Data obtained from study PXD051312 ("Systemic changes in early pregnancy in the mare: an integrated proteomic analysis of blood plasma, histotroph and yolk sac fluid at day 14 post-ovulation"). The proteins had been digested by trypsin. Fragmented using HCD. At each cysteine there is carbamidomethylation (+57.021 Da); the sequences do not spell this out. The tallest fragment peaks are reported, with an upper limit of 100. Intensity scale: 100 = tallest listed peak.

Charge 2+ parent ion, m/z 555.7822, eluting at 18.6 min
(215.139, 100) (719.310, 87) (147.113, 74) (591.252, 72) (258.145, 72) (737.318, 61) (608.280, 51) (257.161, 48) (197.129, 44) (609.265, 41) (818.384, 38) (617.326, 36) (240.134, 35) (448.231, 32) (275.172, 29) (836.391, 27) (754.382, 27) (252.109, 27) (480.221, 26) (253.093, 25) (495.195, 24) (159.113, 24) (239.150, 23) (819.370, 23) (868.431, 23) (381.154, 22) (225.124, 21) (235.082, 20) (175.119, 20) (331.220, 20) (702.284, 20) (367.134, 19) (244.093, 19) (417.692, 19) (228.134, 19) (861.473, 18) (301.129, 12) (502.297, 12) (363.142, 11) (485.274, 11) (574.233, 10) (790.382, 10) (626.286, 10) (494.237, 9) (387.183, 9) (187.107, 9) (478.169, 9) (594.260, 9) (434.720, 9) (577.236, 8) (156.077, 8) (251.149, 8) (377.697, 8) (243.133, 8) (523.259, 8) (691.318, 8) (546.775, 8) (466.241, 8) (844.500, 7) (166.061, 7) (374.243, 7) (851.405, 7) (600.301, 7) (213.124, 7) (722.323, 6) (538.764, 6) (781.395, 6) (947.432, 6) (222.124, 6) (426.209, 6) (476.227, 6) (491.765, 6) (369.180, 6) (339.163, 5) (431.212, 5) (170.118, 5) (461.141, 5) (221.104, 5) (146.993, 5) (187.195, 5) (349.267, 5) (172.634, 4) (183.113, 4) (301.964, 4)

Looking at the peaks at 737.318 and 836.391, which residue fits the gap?
A difference of 99.073 is observed; it matches valine (V), residue mass 99.068.

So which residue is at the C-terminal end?
Lysine, symbol K.

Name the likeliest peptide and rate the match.
ELNHDQVQK (near certain)

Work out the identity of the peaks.
147.113 (y1), 215.139 (a2), 225.124 (b2-H2O), 228.134 (internal LN), 243.133 (b2), 244.093 (internal DQ), 252.109 (internal NH), 253.093 (internal HD), 257.161 (y2-H2O), 258.145 (y2-NH3), 275.172 (y2), 339.163 (b3-H2O), 367.134 (internal NHD), 369.180 (y6-NH3 2+), 374.243 (y3), 377.697 (y6 2+), 381.154 (internal HDQ), 426.209 (y7-NH3 2+), 434.720 (y7 2+), 466.241 (a4), 476.227 (b4-H2O), 480.221 (internal LNHD), 485.274 (y4-NH3), 494.237 (b4), 495.195 (internal NHDQ), 502.297 (y4), 546.775 (parent-H2O 2+), 591.252 (b5-H2O), 600.301 (y5-NH3), 609.265 (b5), 617.326 (y5), 719.310 (b6-H2O), 737.318 (b6), 754.382 (y6), 818.384 (b7-H2O), 819.370 (b7-NH3), 836.391 (b7), 851.405 (y7-NH3), 868.431 (y7), 947.432 (b8-NH3)

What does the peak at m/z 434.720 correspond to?
The signal at m/z 434.720 corresponds to y7 2+, namely the last 7 residues (NHDQVQK), charge 2+.

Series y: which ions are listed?
y1, y2, y3, y4, y5, y6 and y7.